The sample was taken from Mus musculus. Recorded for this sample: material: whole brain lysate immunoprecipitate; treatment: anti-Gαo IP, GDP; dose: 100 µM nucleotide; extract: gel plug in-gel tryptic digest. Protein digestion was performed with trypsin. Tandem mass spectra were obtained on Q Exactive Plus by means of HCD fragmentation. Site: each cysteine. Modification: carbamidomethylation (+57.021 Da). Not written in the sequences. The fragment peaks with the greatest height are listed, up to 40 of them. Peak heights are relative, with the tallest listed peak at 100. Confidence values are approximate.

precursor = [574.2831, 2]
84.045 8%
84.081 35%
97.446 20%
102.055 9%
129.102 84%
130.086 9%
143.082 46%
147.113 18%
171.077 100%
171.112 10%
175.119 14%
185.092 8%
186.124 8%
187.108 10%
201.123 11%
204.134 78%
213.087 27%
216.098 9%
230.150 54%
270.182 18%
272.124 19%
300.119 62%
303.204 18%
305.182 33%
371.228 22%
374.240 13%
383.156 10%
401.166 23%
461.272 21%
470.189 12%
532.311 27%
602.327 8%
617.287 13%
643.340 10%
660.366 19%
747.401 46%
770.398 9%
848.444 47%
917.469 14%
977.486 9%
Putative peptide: (+26.02)-SGETSQASAVGK
Probability correct: 90%
Not ruled out: -
Modified residues: an acetaldehyde adduct on the N-terminus
Bond coverage: 10 of 11
From protein: Ankyrin-2 (Ank2, Q8C8R3)
Taxon: Mus musculus
Neutral mass: 1146.552 Da
Order not fixed by the main ion series: S1-G2
Annotated peaks:
171.077,b2
129.102,y1-H2O
204.134,y2
300.119,b3
848.444,y9
747.401,y8
143.082,a2
84.081,imm K-NH3
532.311,y6
401.166,b4
461.272,y5
272.124,a3
660.366,y7
147.113,y1
303.204,y3
374.240,y4
470.189,b5-H2O
643.340,y7-NH3
171.112,internal AV
383.156,b4-H2O
187.108,y2-NH3
130.086,y1-NH3
977.486,y10
102.055,imm E
216.098,internal SQ
186.124,y2-H2O
84.045,imm E-H2O